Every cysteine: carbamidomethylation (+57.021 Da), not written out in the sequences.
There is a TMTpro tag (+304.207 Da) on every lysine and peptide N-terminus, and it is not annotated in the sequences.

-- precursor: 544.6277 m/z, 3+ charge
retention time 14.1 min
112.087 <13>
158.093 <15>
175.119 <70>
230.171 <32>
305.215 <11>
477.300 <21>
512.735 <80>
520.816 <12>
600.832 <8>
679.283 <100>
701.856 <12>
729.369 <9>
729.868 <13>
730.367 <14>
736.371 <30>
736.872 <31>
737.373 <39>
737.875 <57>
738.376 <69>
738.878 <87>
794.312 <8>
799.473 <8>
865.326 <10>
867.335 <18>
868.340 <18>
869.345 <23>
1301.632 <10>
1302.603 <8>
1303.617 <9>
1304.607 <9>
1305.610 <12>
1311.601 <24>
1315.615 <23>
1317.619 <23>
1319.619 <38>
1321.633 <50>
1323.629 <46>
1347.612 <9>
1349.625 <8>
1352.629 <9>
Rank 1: TKDSCQER [99%]
Error: +1.1 ppm
Share of listed intensity explained: 24%
Backbone bonds with an ion: 5 of 7
Residues the ladder does not order: T1-K2, Q6-E7
Fragment assignments: {"imm. R-NH3": 112.09, "y1-NH3": 158.09, "y1": 175.12, "whole tag": 305.22, "b3 2+": 477.30, "b4 2+": 520.82, "b5 2+": 600.83, "y5": 679.28, "y6": 794.31}

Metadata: The material is from Arabidopsis thaliana. Conditions of this sample: material: seedlings; medium: MS solid medium. The proteins underwent trypsin digestion. Fragmentation by HCD; spectra measured on Q Exactive HF.